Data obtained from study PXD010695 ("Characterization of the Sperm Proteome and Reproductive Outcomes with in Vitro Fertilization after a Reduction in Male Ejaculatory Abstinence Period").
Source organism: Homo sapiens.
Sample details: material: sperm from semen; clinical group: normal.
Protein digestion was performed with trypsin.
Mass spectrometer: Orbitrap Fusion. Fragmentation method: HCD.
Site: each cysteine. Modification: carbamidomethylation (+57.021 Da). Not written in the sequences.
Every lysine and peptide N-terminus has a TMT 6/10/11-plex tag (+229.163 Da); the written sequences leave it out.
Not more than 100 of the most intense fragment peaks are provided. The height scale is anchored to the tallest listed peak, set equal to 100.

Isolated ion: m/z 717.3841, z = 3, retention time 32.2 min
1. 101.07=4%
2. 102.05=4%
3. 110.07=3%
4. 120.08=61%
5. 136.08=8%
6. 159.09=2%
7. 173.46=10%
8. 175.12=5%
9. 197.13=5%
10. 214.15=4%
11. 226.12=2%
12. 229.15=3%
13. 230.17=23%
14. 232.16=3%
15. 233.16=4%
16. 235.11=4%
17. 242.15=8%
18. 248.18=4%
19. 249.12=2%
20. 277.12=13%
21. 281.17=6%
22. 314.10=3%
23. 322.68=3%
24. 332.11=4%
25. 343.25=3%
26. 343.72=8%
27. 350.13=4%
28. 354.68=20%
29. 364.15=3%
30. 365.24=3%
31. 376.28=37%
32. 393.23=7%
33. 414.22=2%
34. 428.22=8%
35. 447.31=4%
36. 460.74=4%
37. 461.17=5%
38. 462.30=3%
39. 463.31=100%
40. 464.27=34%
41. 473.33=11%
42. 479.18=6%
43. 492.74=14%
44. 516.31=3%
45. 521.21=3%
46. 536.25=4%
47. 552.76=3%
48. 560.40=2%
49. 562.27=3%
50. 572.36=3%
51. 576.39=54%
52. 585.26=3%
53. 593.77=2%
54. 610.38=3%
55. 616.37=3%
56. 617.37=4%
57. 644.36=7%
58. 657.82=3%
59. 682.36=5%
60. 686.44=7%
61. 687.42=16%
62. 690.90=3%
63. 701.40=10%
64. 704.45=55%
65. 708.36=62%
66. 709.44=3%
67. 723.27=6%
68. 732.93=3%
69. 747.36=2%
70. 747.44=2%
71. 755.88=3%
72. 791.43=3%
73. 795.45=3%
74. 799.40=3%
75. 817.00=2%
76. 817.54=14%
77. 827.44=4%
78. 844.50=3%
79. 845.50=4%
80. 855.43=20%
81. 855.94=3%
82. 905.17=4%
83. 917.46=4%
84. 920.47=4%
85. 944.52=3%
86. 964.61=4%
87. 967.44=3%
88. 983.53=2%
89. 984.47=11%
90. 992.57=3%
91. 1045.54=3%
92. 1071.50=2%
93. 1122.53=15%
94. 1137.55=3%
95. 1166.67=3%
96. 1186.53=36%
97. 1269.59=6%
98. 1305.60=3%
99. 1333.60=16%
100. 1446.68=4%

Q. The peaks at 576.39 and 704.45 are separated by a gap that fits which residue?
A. gap=128.06; residue=glutamine (Q); residue mass=128.06

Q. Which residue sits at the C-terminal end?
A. K (lysine).

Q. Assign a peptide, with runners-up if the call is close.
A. YAPM[Oxidation]FESDFIQISK, probability 99%

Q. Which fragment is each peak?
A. 376.28 [y1 +K]; 463.31 [y2 +S]; 232.16 [y2^2]; 576.39 [y3 +I]; 704.45 [y4 +Q]; 817.54 [y5 +I]; 964.61 [y6 +F]; 1166.67 [y8 +SD]; 393.23 [b1 +Y]; 464.27 [b2 +A]; 708.36 [b4 +PM[Oxidation]]; 855.43 [b5 +F]; 984.47 [b6 +E]; 1071.50 [b7 +S]; 1186.53 [b8 +D]; 1333.60 [b9 +F]; 1446.68 [b10 +I]; 686.44 [y4-H2O]; 687.42 [y4-NH3]; 343.72 [y4-H2O^2]; 644.36 [b4-CH4SO]; 791.43 [b5-CH4SO]; 920.47 [b6-CH4SO]; 1122.53 [b8-CH4SO]; 1269.59 [b9-CH4SO]; 365.24 [a1]; 827.44 [a5]; 1305.60 [a9]; 214.15 [int IQ-CO]; 242.15 [int IQ]; 249.12 [int FE-CO]; 277.12 [int FE]; 314.10 [int ESD-H2O]; 332.11 [int ESD]; 350.13 [int SDF]; 364.15 [int FES]; 479.18 [int FESD]; 521.21 [int PM[Oxidation]FE]; 723.27 [int PM[Oxidation]FESD]; 101.07 [Q immonium]; 102.05 [E immonium]; 120.08 [F immonium]; 136.08 [Y immonium]; 230.17 [cleaved tag]